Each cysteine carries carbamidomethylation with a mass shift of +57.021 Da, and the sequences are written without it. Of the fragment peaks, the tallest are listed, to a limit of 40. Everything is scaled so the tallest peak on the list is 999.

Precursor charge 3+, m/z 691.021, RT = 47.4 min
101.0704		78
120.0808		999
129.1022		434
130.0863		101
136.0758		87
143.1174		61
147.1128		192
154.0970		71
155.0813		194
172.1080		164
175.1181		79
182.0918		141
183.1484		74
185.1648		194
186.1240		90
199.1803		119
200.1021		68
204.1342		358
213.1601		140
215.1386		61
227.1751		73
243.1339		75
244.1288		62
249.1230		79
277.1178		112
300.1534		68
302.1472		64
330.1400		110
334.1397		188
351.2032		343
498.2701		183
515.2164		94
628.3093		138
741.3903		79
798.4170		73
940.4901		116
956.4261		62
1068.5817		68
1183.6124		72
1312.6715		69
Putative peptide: QAFEGLLEDKSNQLFFGK
Reliability: confident, 99%
Elemental formula: C95H143N23O29; Calculated monoisotopic mass: 2070.0422 Da; Intensity explained: 80%; Bond coverage: 9 of 17
Interpreted peaks:
101.0704		78 [a1]
120.0808		999 [imm F]
129.1022		434 [y1-H2O]
130.0863		101 [y1-NH3]
136.0758		87 [unassigned]
143.1174		61 [unassigned]
147.1128		192 [y1]
154.0970		71 [unassigned]
155.0813		194 [unassigned]
172.1080		164 [a2]
175.1181		79 [unassigned]
182.0918		141 [b2-H2O]
183.1484		74 [unassigned]
185.1648		194 [unassigned]
186.1240		90 [y2-H2O]
199.1803		119 [int(LL-CO)]
200.1021		68 [b2]
204.1342		358 [y2]
213.1601		140 [unassigned]
215.1386		61 [int(LE-CO)]
227.1751		73 [int(LL)]
243.1339		75 [int(LE)]
244.1288		62 [int(DK)]
249.1230		79 [int(FE-CO)]
277.1178		112 [int(FE)]
300.1534		68 [int(EGL)]
302.1472		64 [unassigned]
330.1400		110 [b3-NH3]
334.1397		188 [int(FEG)]
351.2032		343 [y3]
498.2701		183 [y4]
515.2164		94 [unassigned]
628.3093		138 [b6-H2O]
741.3903		79 [b7-H2O]
798.4170		73 [y14++]
940.4901		116 [y8]
956.4261		62 [unassigned]
1068.5817		68 [y9]
1183.6124		72 [y10]
1312.6715		69 [unassigned]

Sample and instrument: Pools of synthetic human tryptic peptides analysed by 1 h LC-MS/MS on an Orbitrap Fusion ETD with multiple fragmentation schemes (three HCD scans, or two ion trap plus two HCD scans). The fragments were produced by HCD. These are synthetic peptides, not a digest.